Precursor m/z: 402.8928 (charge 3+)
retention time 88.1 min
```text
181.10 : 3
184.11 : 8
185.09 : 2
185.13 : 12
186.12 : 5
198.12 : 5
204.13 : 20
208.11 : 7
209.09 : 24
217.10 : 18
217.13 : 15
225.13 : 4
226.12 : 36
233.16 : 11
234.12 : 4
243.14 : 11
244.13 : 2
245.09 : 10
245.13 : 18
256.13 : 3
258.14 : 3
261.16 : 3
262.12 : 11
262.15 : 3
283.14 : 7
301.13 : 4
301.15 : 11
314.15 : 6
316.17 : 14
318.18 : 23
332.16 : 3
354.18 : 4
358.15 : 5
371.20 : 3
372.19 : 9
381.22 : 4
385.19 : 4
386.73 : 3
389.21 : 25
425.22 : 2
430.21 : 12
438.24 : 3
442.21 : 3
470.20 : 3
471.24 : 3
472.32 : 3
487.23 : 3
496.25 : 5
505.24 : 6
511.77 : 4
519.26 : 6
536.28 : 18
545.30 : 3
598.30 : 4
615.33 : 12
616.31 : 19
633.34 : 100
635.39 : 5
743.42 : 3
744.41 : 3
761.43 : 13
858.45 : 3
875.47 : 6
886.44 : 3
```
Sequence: ALFNKPFANGK (very strong, 99%)
Modified residues: none
Error: +0.7 ppm
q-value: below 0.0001
Source protein: L-cysteine S-thiosulfotransferase subunit SoxA (soxA, Q8KDM7)
Location: 91-101
Residues whose order the peaks leave open: A1-L2, G10-K11
Peak labels:
  185.13 b2
  186.12 y2-H2O
  204.13 y2
  217.13 int(PF-CO)
  233.16 int(LF-CO)
  234.12 int(FN-CO)
  243.14 int(NK)
  245.13 int(PF)
  261.16 int(LF)
  262.12 int(FN)
  301.15 y3-NH3
  316.17 int(PFA)
  318.18 y3
  371.20 y4-H2O
  372.19 y4-NH3
  381.22 y7 2+
  389.21 y4
  430.21 int(PFAN)
  438.24 y8 2+
  487.23 int(PFANG)
  511.77 y9 2+
  519.26 y5-NH3
  536.28 y5
  616.31 y6-NH3
  633.34 y6
  744.41 y7-NH3
  761.43 y7
  858.45 y8-NH3
  875.47 y8

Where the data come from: Taxonomy: Chlorobaculum tepidum TLS. Experimental condition: material: whole cell lysate; time: 20 hours post incubation. enzyme=trypsin. Method used for fragmentation: HCD.